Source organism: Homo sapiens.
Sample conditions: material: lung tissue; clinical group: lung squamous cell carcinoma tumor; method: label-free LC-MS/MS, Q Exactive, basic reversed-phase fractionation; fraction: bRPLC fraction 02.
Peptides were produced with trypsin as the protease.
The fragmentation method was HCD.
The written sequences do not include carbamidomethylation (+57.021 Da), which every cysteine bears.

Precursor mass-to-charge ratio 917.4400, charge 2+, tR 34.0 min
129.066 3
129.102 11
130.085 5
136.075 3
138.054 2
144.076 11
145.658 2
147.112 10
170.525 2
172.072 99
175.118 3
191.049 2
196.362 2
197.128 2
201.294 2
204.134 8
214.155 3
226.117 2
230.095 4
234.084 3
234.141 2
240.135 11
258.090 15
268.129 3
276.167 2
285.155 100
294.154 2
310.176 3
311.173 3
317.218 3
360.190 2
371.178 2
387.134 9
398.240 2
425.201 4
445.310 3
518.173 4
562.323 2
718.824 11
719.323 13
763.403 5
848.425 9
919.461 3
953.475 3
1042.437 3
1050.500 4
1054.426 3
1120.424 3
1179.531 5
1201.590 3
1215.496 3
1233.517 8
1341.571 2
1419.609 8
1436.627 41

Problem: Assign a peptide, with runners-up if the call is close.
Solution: [Carbamyl]-QLLPCEMACNEKLGK, probability 99%

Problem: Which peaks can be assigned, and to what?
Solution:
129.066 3 ?
129.102 11 y1-H2O
130.085 5 y1-NH3
136.075 3 ?
138.054 2 ?
144.076 11 a1
145.658 2 ?
147.112 10 y1
170.525 2 ?
172.072 99 b1
175.118 3 ?
191.049 2 ?
196.362 2 ?
197.128 2 ?
201.294 2 ?
204.134 8 y2
214.155 3 ?
226.117 2 ?
230.095 4 int. PC-CO
234.084 3 ?
234.141 2 ?
240.135 11 ?
258.090 15 int. PC
268.129 3 b2-NH3
276.167 2 ?
285.155 100 b2
294.154 2 ?
310.176 3 ?
311.173 3 ?
317.218 3 y3
360.190 2 ?
371.178 2 ?
387.134 9 int. PCE
398.240 2 b3
425.201 4 ?
445.310 3 y4
518.173 4 int. PCEM
562.323 2 ?
718.824 11 y12(2+)
719.323 13 y12(2+) isotope
763.403 5 ?
848.425 9 y7
919.461 3 y8
953.475 3 ?
1042.437 3 ?
1050.500 4 y9
1054.426 3 ?
1120.424 3 ?
1179.531 5 y10
1201.590 3 ?
1215.496 3 ?
1233.517 8 ?
1341.571 2 ?
1419.609 8 y12-NH3
1436.627 41 y12

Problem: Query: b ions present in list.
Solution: b1, b2 and b3.

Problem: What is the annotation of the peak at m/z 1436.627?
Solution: The peak at m/z 1436.627 comes from y12, that is, the last 12 residues (PCEMACNEKLGK), charge 1+.

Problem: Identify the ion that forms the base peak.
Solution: The annotation at m/z 285.155 is b2, which stands for the first 2 residues (QL), charge 1+.

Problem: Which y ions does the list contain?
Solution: y1, y2, y3, y4, y7, y8, y9, y10 and y12.